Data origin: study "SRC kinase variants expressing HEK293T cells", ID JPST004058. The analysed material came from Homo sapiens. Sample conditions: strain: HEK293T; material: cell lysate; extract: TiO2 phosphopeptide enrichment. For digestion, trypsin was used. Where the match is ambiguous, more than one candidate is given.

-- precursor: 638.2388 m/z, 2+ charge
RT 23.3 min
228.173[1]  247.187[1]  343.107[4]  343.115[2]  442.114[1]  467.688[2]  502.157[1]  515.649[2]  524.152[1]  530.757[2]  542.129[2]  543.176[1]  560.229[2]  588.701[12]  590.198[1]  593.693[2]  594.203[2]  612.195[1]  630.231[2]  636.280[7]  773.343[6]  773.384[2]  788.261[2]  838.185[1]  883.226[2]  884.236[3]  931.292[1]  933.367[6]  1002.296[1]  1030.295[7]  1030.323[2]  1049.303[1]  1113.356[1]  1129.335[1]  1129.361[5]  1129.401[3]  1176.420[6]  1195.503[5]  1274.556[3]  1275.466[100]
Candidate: VY(+79.97)C(+57.02)HY(+79.97)FVK (0.99)
Mods: phosphorylation on Y2, carbamidomethylation on C3 and phosphorylation on Y5
Theoretical neutral mass: 1274.4596 Da
Precursor mass error: +2.7 ppm
Explained intensity: 77%
Measured neutral mass: 1274.463 Da
Labelled peaks:
- 636.280: y4
- 773.343: y5
- 933.367: y6
- 1176.420: y7
- 588.701: y7++
- 343.107: b2
- 883.226: b5
- 442.114: b5++
- 1030.295: b6
- 515.649: b6++
- 1129.361: b7
- 228.173: y2-H2O
- 1002.296: a6
- 1275.466: p